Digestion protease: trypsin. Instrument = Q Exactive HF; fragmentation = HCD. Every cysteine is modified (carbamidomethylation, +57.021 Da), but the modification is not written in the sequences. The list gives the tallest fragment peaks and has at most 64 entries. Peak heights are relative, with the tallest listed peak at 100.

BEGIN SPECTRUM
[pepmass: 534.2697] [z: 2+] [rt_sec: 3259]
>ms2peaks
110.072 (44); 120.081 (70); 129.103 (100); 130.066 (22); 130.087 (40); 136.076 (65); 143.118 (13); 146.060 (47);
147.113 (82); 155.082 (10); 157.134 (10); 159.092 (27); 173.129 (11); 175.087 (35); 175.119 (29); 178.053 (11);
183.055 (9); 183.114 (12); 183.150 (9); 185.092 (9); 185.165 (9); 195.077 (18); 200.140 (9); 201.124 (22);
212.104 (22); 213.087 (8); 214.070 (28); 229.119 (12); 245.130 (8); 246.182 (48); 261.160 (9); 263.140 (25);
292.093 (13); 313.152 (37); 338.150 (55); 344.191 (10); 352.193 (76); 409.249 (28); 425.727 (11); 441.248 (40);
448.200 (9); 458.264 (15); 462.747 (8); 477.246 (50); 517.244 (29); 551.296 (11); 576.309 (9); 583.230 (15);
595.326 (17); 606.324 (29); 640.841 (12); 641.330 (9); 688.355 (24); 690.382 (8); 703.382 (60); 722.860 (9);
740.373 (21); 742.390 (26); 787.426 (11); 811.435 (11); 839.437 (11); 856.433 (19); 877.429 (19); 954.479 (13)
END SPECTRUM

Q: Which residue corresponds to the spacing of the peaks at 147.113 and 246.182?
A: Taking the difference yields 99.069, in agreement with valine (V), residue mass 99.068.

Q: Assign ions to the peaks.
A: 147.113 -> y1 +K; 246.182 -> y2 +V; 409.249 -> y3 +Y; 595.326 -> y4 +W; 742.390 -> y5 +F; 856.433 -> y6 +N; 477.246 -> y7++ +P; 212.104 -> b2 +NP; 129.103 -> y1-H2O; 130.087 -> y1-NH3; 195.077 -> b2-NH3; 448.200 -> internal-NFW; 120.081 -> Imm-F; 136.076 -> Imm-Y; 159.092 -> Imm-W

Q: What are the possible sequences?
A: NPNFWYVK 99%

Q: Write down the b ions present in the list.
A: b2.

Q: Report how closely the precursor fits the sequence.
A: The error is +1.2 ppm relative to the theoretical m/z of 534.2691.

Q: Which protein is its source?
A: Intestinal-type alkaline phosphatase isoform X1 (alpi.2, A0AC58IF05), residues 39 to 46.

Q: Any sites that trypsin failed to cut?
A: None were missed.